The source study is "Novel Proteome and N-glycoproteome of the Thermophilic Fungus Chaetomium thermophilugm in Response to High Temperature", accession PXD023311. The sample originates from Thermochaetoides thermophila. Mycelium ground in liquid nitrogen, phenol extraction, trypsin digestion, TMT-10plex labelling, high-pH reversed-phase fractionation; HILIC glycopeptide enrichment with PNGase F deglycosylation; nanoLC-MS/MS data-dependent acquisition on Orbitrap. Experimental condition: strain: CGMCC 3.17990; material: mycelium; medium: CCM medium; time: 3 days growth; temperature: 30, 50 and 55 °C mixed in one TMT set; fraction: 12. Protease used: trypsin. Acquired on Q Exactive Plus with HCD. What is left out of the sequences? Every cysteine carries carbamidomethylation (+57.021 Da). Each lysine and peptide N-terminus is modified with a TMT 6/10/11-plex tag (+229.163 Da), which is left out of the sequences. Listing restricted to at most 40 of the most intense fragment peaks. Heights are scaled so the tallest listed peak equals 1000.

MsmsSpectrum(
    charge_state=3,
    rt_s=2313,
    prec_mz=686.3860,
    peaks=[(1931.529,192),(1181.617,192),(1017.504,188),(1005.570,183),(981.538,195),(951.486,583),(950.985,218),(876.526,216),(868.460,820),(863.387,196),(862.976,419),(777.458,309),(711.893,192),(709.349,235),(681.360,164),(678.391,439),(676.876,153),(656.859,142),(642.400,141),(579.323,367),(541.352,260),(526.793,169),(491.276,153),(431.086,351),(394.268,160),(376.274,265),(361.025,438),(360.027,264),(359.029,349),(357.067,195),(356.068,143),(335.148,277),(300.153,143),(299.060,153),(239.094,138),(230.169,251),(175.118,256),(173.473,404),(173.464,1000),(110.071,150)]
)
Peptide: PLTPDDIAEVVVFVASR
Estimated confidence: very strong, 99%
Calculated monoisotopic mass: 2056.1407 Da | Error: -2.2 ppm | Intensity explained: 33% | Backbone bonds with an ion: 9 of 16 | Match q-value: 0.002 | Protein: Major facilitator superfamily (MFS) profile domain-containing protein (CTHT_0033850, G0S5W4) | Protein's organism: Chaetomium thermophilum | Observed mass: 2056.136 Da | Termini: one end was not made by the enzyme
Assignments:
175.118: y1
579.323: y5
678.391: y6
777.458: y7
876.526: y8
1005.570: y9
541.352: b3
868.460: b6
981.538: b7
1181.617: b9
300.153: int. DIA
230.169: intact tag